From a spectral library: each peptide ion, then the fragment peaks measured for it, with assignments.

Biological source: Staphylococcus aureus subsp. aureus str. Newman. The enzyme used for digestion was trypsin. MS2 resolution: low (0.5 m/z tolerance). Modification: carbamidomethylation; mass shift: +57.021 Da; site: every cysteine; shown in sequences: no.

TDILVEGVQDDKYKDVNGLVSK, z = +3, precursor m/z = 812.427
330.23 , 99 = b3
415.24 , 40
425.36 , 30
443.27 , 60 = b4
454.28 , 65
455.23 , 37
497.45 , 30
514.38 , 26
539.34 , 25
542.43 , 60 = b5
567.40 , 30
572.40 , 28
587.43 , 25
617.45 , 28 = y6
625.80 , 50
626.59 , 57
643.47 , 30
665.30 , 81 = y18+++
671.33 , 52 = b6
683.61 , 62 = y12++
697.25 , 53
702.91 , 140 = y19+++
703.59 , 53
740.79 , 476 = y13++ or y20+++
741.53 , 64
757.47 , 98
779.26 , 86
794.56 , 97
795.43 , 67
796.40 , 109 = y14-NH3++ or y14-H2O++
797.18 , 63
831.58 , 80 = y8
854.78 , 125 = y15++
860.74 , 35
870.63 , 58
874.32 , 62
883.29 , 646 = y16++
884.15 , 193
930.83 , 31
937.09 , 29
938.85 , 312
939.69 , 74
947.83 , 893 = y17++
948.63 , 394
983.61 , 64
988.44 , 103 = y18-H2O++ or y18-NH3++
989.31 , 54
997.35 , 1000 = y18++
998.21 , 383
1044.63 , 31
1045.45 , 71
1047.76 , 68
1052.70 , 30
1053.91 , 598 = y19++
1054.84 , 240
1101.65 , 35
1102.46 , 44
1110.56 , 113 = y20++
1111.39 , 69
1112.57 , 55
1145.56 , 36
1148.62 , 25
1154.42 , 37
1250.81 , 38 = y11
Probability correct: 0.99

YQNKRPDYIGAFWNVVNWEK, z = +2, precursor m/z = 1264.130
559.40 , 108 = y4-NH3
576.30 , 118 = y4
658.36 , 98 = y5-NH3
675.47 , 104 = y5
690.41 , 180 = b5
775.59 , 74
868.92 , 91
885.53 , 78 = b7-NH3
888.54 , 91 = y7
889.75 , 81
902.56 , 1000 = b7
903.57 , 254 = b7 iso1
904.76 , 83
927.33 , 103 = b15++
962.98 , 88
977.12 , 118
1034.04 , 205
1058.65 , 75
1061.78 , 152 = y17++
1065.48 , 163 = b8
1074.60 , 130 = y8
1075.58 , 105 = y8 iso1
1109.98 , 122
1112.97 , 90
1118.78 , 253 = y18++
1127.08 , 433
1174.56 , 235
1178.71 , 252 = b9
1179.75 , 123 = b9 iso1
1182.96 , 415 = y19++
1191.15 , 372 = b19++
1191.90 , 531
1200.39 , 675
1235.66 , 128 = b10
1237.98 , 101
1246.92 , 498
1278.83 , 90
1279.87 , 75
1306.75 , 151 = b11
1307.85 , 74 = b11 iso1
1349.83 , 146 = y11
1425.91 , 75 = a12
1453.85 , 314 = b12
1454.87 , 142 = b12 iso1
1463.03 , 83 = y12
1611.99 , 105
1625.99 , 591 = y13
1627.07 , 343 = y13 iso1
1640.08 , 219 = b13
1640.98 , 156 = b13 iso1
1754.02 , 139 = b14
1754.95 , 150 = b14 iso1
1825.06 , 90 = a15
1826.04 , 80
1838.16 , 107 = y15
1839.09 , 117 = y15 iso1
1853.14 , 199 = b15
1854.18 , 266 = b15 iso1
1924.18 , 109
1925.15 , 83
1936.24 , 82
1952.19 , 477 = b16
1953.13 , 251 = b16 iso1
1995.13 , 76
Probability correct: 0.99

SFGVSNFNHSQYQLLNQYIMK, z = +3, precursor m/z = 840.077
312.27 , 83
391.33 , 99 = y3 or b4
554.39 , 81 = y4
560.19 , 106
573.47 , 87
593.25 , 102
597.59 , 93
618.44 , 113
626.73 , 383
627.56 , 349
632.41 , 98
657.22 , 124
676.35 , 135
682.51 , 201 = y5
694.18 , 153
725.42 , 229
726.70 , 165
731.38 , 164
739.96 , 208 = b13-H2O++
748.93 , 381 = b13++
754.47 , 178
796.46 , 899 = y6
805.27 , 818 = b14++
816.71 , 255
817.45 , 265
821.75 , 378
822.57 , 533
828.60 , 228
830.76 , 311
892.84 , 123
908.53 , 127
909.60 , 567 = y7
918.96 , 268 = b16++
920.60 , 155
922.01 , 124
929.31 , 135
946.78 , 144
974.60 , 176
978.17 , 176
980.98 , 241
983.17 , 268 = b17++
1022.66 , 292 = y8
1030.57 , 188
1046.46 , 215
1047.57 , 213
1055.94 , 208
1064.56 , 971 = y17++ or b18++
1087.30 , 283
1103.88 , 235
1117.80 , 320
1121.16 , 339 = b19++
1133.86 , 207
1142.63 , 1000 = y19++
1150.53 , 121 = y9
1163.85 , 119
1186.57 , 204 = b20++
1205.79 , 131 = b11
1227.86 , 84
1230.78 , 150
1246.88 , 77
1247.82 , 82
1250.60 , 82
1267.81 , 169
1337.46 , 110
Probability correct: 0.99